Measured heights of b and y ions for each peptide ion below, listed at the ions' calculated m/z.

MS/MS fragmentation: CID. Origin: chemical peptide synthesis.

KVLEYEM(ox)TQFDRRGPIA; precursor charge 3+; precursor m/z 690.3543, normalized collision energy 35
[203.139, 1] = y2; [228.171, 15] = b2; [257.161, 1] = y5++; [300.192, 13] = y3;
[317.184, 3] = b5++; [335.211, 114] = y6++; [341.255, 11] = b3; [357.213, 9] = y4;
[381.705, 3] = b6++; [455.223, 3] = b7++; [466.259, 3] = y8++; [470.297, 19] = b4;
[513.314, 5] = y5; [530.288, 10] = y9++; [580.812, 10] = y10++; [633.361, 36] = b5;
[643.310, 10] = b10++; [654.330, 87] = y11++; [669.415, 791] = y6; [700.824, 4] = b11++;
[718.851, 38] = y12++; [762.403, 10] = b6; [778.874, 12] = b12++; [784.442, 5] = y7;
[800.383, 205] = y13++; [856.925, 14] = b13++; [864.904, 117] = y14++; [909.439, 9] = b7;
[921.446, 999] = y15++; [931.511, 12] = y8; [933.962, 16] = b15++; [970.980, 693] = y16++;
[990.504, 3] = b16++; [1010.486, 7] = b8; [1138.545, 7] = b9; [1160.617, 3] = y10;
[1285.613, 1] = b10; [1400.640, 34] = b11

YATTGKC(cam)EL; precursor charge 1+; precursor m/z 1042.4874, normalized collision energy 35
[421.175, 95] = y3; [437.203, 48] = b4; [494.225, 174] = b5; [549.270, 195] = y4;
[606.292, 330] = y5; [622.320, 414] = b6; [707.339, 403] = y6; [782.350, 544] = b7;
[808.387, 772] = y7; [879.424, 33] = y8; [911.393, 999] = b8

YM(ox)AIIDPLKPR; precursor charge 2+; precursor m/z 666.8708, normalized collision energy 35
[272.172, 132] = y2; [311.106, 121] = b2; [363.219, 31] = y6++; [382.143, 201] = b3;
[400.267, 88] = y3; [419.761, 29] = y7++; [476.303, 46] = y8++; [495.227, 192] = b4;
[511.821, 133] = y9++; [513.351, 35] = y4; [531.289, 29] = b9++; [579.815, 16] = b10++;
[585.339, 81] = y10++; [608.311, 133] = b5; [610.404, 999] = y5; [723.338, 220] = b6;
[725.430, 290] = y6; [820.391, 22] = b7; [838.515, 460] = y7; [933.475, 47] = b8;
[951.599, 150] = y8; [1022.636, 283] = y9; [1061.570, 69] = b9; [1158.623, 100] = b10;
[1169.671, 10] = y10

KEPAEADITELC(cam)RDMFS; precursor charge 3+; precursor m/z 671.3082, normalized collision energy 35
[253.118, 48] = y2; [258.145, 4] = b2; [278.142, 1] = b5++; [328.147, 5] = y5++;
[355.198, 6] = b3; [371.174, 6] = b7++; [384.159, 10] = y3; [408.162, 8] = y6++;
[426.235, 5] = b4; [464.704, 15] = y7++; [478.240, 19] = b9++; [499.186, 17] = y4;
[529.226, 9] = y8++; [542.761, 26] = b10++; [555.277, 21] = b5; [579.750, 27] = y9++;
[599.304, 69] = b11++; [626.314, 20] = b6; [636.292, 360] = y10++; [655.287, 38] = y5;
[679.319, 10] = b12++; [729.324, 7] = y12++; [741.341, 19] = b7; [757.369, 77] = b13++;
[793.845, 10] = y13++; [814.883, 232] = b14++; [815.317, 232] = y6; [829.363, 15] = y14++;
[854.425, 23] = b8; [880.403, 999] = b15++; [928.402, 17] = y7; [942.411, 57] = y16++;
[953.937, 211] = b16++; [1057.444, 7] = y8; [1084.516, 15] = b10; [1158.492, 6] = y9;
[1197.600, 3] = b11; [1271.576, 1] = y10; [1457.640, 1] = y12

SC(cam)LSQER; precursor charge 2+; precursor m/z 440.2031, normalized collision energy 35
[175.119, 32] = y1; [248.070, 433] = b2; [260.130, 8] = y4++; [304.162, 77] = y2;
[316.672, 5] = y5++; [361.154, 206] = b3; [396.687, 64] = y6++; [432.220, 120] = y3;
[448.186, 25] = b4; [519.252, 626] = y4; [576.245, 30] = b5; [632.336, 999] = y5;
[705.287, 24] = b6; [792.367, 2] = y6